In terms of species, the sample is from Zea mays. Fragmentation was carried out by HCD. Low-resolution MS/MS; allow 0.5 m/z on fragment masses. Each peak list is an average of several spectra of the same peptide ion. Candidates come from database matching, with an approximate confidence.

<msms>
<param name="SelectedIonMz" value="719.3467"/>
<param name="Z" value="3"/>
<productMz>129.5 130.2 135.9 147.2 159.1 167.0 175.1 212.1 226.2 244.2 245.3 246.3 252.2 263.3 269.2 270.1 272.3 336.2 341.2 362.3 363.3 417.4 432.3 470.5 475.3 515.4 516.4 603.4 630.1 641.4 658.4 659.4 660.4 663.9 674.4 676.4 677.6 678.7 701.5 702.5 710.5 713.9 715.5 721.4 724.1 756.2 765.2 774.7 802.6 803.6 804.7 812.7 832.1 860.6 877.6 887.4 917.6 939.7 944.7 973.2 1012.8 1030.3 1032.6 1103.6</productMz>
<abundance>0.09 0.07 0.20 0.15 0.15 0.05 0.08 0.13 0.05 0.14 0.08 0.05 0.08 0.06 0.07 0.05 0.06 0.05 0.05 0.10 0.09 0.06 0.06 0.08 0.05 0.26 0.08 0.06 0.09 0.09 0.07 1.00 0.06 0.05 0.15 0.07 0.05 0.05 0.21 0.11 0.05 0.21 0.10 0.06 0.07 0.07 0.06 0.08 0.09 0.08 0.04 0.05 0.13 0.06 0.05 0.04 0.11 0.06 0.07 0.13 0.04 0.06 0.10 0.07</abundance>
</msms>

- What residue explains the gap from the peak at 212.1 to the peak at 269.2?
  Taking the difference yields 57.1, in agreement with glycine (G), residue mass 57.0.

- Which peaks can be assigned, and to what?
  147.2 y1 +K, 515.4 y5, 715.5 y7 +SI, 802.6 y8 +S, 939.7 y9 +H, 470.5 y9++, 724.1 y13++, 774.7 y14++ +T, 832.1 y15++ +D, 944.7 y17++ +PQ, 630.1 y17+++, 973.2 y18++ +G, 1030.3 y19++ +N, 212.1 b2 +PN, 269.2 b3 +G, 721.4 b13++, 130.2 y1-NH3, 252.2 b3-NH3, 516.4 y5 isotope

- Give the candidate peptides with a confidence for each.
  {"PNGPQDTSQYEHSSIPATVK": 0.99}

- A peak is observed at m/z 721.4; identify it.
  The identity of the m/z 721.4 peak is b13++: the first 13 residues (PNGPQDTSQYEHS), charge 2+.

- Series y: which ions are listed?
  y1, y5, y7, y8, y9, y13, y14, y15, y17, y18 and y19.

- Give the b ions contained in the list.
  b2, b3 and b13.